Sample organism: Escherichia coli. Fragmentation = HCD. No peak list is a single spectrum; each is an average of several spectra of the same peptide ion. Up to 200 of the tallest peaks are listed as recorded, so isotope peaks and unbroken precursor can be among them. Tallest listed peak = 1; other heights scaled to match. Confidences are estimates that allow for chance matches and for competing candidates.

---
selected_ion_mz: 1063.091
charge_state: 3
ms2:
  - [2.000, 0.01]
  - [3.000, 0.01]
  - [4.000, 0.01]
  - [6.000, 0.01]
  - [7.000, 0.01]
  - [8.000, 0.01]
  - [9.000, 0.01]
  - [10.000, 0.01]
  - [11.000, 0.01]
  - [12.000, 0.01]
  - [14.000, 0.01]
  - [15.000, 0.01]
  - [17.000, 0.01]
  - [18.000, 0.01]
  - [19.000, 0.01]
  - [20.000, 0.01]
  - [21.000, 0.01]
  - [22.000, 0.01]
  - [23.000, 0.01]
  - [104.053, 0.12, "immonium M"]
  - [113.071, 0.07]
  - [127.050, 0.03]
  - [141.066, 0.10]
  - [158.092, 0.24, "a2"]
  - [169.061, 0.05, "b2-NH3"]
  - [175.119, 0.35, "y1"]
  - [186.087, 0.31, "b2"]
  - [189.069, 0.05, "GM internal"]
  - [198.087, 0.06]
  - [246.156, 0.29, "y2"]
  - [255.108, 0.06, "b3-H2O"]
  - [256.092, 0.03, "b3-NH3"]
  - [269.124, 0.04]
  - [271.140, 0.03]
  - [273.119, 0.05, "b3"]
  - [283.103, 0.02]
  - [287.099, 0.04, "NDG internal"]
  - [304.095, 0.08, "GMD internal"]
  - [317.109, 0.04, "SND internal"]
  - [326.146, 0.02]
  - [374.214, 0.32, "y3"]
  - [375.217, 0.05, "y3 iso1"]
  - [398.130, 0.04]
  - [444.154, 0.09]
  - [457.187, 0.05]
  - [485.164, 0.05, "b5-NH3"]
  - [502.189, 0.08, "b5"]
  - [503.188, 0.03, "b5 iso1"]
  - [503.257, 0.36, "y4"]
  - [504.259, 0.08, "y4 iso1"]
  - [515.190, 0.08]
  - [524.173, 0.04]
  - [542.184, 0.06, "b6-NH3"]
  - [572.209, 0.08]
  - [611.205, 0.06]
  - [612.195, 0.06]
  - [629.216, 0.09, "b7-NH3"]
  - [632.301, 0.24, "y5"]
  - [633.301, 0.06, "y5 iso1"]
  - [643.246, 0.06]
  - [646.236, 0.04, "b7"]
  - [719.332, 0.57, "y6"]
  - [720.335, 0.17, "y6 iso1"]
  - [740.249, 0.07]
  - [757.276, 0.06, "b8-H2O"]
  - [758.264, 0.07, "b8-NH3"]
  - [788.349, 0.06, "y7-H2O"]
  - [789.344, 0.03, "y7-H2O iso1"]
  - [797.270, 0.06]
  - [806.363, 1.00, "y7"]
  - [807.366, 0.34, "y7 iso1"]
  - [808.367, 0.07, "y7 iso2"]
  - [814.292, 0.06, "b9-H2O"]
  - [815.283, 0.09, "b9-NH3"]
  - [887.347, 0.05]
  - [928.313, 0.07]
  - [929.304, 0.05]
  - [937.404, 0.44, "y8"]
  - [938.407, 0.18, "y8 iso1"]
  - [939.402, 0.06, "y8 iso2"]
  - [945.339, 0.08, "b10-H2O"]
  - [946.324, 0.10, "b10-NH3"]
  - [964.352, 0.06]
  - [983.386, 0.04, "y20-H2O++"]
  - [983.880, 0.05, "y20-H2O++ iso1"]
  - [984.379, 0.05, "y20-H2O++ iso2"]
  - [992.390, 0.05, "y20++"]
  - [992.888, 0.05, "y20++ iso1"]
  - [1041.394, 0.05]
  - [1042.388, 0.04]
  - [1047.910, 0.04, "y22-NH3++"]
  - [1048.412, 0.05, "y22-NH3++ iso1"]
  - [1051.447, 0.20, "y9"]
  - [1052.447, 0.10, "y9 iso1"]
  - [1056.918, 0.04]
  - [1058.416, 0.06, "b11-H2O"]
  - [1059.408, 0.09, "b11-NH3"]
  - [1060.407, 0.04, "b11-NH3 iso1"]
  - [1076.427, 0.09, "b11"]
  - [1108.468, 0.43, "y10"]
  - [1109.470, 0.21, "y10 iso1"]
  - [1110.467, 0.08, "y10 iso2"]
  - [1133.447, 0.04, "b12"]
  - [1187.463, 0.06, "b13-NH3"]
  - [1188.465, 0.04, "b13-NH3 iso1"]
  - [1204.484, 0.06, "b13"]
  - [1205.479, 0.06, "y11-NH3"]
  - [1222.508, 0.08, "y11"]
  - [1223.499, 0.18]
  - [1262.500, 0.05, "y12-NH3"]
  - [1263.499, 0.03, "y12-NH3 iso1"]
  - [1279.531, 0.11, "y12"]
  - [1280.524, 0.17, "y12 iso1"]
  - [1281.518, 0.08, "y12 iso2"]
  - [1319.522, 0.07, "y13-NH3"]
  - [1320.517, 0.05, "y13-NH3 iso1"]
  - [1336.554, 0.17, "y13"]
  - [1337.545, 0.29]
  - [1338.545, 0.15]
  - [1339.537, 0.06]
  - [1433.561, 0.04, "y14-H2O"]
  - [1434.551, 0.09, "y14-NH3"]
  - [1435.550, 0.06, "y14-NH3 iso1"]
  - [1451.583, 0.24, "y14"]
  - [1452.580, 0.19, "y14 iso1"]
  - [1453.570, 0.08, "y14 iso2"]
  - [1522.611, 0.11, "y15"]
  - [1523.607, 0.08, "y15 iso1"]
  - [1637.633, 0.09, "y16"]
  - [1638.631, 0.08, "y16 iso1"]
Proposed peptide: NASNDGSEGMLGAGTGMDAN[+0.9840]GGNGNMSSEEQAR
P(correct): 55%
Runners-up: NASNDGSEGMLGAGTGMDANGGN[+0.9840]GNMSSEEQAR, 45%
Positional isomers that this scan does not fully resolve.
Protein: Peptidoglycan-associated lipoprotein (pal, P0A912); Species: Escherichia coli